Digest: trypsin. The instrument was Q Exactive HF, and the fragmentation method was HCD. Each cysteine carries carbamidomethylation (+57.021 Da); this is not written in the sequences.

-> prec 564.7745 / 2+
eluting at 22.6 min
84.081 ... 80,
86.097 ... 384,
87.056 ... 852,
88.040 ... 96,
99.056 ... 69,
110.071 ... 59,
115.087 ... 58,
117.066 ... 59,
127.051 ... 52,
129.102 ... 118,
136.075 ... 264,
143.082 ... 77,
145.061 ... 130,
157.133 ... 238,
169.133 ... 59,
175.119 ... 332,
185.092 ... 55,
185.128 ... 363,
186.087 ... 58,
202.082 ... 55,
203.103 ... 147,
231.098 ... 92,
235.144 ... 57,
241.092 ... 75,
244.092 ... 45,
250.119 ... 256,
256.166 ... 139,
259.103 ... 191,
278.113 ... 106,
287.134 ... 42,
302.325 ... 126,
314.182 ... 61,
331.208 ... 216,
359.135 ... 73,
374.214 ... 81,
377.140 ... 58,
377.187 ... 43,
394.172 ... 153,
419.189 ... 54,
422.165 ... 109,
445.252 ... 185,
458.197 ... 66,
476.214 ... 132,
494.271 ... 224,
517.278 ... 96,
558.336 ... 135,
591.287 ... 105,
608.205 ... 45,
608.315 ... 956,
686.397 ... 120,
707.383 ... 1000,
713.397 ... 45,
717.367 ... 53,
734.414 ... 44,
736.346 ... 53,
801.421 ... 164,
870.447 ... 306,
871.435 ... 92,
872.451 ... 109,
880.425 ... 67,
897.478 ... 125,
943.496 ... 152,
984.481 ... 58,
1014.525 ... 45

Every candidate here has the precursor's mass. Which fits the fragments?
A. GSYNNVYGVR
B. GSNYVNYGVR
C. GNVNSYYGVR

B, which is GSNYVNYGVR.

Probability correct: 99%
Assigned peaks: 87.06 [imm. N] | 117.07 [a2+] | 127.05 [b2-H2O+] | 136.08 [imm. Y] | 145.06 [b2+] | 175.12 [y1+] | 202.08 [internal-SN] | 241.09 [b3-H2O+] | 250.12 [internal-NY-CO] | 259.10 [b3+] | 278.11 [internal-NY] | 314.18 [y3-NH3+] | 331.21 [y3+] | 394.17 [a4+] | 422.17 [b4+] | 494.27 [y4+] | 591.29 [y5-NH3+] | 608.32 [y5+] | 707.38 [y6+] | 870.45 [y7+] | 984.48 [y8+]